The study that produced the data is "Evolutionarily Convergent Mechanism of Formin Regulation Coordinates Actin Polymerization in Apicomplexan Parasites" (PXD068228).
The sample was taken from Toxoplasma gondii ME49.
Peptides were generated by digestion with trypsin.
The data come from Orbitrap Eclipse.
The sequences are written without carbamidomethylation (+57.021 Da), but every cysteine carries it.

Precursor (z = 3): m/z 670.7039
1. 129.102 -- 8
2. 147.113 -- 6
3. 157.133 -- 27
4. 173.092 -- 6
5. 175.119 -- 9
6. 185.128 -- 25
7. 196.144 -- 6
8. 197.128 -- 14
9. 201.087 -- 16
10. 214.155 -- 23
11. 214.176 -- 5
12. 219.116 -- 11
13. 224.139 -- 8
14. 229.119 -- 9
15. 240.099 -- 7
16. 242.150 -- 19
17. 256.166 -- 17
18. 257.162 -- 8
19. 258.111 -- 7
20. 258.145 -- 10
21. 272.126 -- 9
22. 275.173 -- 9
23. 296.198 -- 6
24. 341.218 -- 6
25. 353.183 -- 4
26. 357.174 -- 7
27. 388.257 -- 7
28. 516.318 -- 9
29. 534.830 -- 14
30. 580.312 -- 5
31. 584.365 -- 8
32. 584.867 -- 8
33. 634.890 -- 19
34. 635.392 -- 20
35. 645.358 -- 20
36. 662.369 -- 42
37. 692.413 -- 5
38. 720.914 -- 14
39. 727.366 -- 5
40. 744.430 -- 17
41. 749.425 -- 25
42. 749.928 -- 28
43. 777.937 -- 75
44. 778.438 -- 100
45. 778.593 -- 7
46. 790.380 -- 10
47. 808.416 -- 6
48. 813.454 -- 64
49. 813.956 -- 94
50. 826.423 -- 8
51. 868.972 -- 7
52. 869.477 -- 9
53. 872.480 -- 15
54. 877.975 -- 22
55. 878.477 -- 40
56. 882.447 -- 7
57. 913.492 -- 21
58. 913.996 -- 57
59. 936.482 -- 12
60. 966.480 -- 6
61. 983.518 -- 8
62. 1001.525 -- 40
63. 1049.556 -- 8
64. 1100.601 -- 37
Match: ALAEAGGGDTVANVTPK[Trimethyl]VAAR [0.75]; or another sequence or form [0.25]
Matched peaks: 157.13 [a2+], 175.12 [y1+], 185.13 [b2+], 240.10 [internal EAG-H2O], 242.15 [internal VAA], 256.17 [b3+], 258.11 [internal EAG], 272.13 [internal AEA], 534.83 [y10++], 584.37 [y11++], 584.87 [y11++ isotope], 634.89 [y12++], 635.39 [y12++ isotope], 720.91 [y14++], 749.43 [y15++], 749.93 [y15++ isotope], 777.94 [y16++], 778.44 [y16++ isotope], 813.45 [y17++], 813.96 [y17++ isotope], 868.97 [y18-H2O++], 869.48 [y18-H2O++ isotope], 877.98 [y18++], 878.48 [y18++ isotope], 913.49 [y19++]